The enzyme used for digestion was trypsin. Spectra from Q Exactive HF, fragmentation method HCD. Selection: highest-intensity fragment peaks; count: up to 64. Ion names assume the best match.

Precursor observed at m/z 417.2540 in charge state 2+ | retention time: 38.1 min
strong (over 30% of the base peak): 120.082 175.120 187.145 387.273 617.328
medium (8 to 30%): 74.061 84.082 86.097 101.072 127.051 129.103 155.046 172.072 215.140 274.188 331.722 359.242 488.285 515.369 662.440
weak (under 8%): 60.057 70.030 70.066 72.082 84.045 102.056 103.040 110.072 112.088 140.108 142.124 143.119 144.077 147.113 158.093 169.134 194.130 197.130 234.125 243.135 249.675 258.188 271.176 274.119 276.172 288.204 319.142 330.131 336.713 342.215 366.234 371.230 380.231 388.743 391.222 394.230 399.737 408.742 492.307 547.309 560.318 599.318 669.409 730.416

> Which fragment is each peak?
175.12 y1 +R
274.19 y2 +V
387.27 y3 +L
515.37 y4 +K
258.19 y4++
662.44 y5 +F
331.72 y5++
388.74 y6++ +N
172.07 b2 +GN
319.14 b3 +F
560.32 b5 +KL
158.09 y1-NH3
249.68 y4-NH3++
380.23 y6-NH3++
155.05 b2-NH3
144.08 a2
408.74 parent-NH3++
276.17 internal FK
72.08 immonium V
84.08 immonium K-NH3
86.10 immonium L/I
112.09 immonium R-NH3
120.08 immonium F

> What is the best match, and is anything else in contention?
{"GNFKLVR": 0.99}

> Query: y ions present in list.
y1, y2, y3, y4, y5 and y6.